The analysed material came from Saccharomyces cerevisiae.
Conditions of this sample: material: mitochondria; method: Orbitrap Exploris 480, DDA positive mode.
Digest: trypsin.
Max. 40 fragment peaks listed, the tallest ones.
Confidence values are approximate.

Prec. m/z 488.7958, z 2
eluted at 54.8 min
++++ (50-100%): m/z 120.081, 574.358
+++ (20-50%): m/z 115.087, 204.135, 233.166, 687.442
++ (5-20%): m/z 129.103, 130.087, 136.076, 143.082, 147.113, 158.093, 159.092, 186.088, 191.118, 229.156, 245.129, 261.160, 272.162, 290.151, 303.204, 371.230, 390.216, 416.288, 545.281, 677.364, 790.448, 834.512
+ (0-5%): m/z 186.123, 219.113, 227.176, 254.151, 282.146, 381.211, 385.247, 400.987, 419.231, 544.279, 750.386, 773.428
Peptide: AAFISALVGK
Probability: 0.99
PTMs: none
Molecular formula: C46H77N11O12
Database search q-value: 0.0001
Protein: Small ribosomal subunit protein uS11m (MRPS18, P42847)
Residues: 177-186
Protein's organism: Saccharomyces cerevisiae
Order not shown by the fragments: S5-A6
Identified fragments:
* 120.081 = Imm-F
* 574.358 = y6
* 233.166 = internal FI-CO
* 687.442 = y7
* 115.087 = a2
* 204.135 = y2
* 143.082 = b2
* 272.162 = internal ISA
* 303.204 = y3
* 290.151 = b3
* 834.512 = y8
* 147.113 = y1
* 129.103 = y1-H2O
* 371.230 = internal SALV
* 130.087 = y1-NH3
* 416.288 = y4
* 261.160 = internal FI
* 191.118 = internal AF-CO
* 385.247 = internal ISAL
* 419.231 = internal AFIS
* 219.113 = internal AF
* 186.123 = y2-H2O
* 254.151 = internal ISA-H2O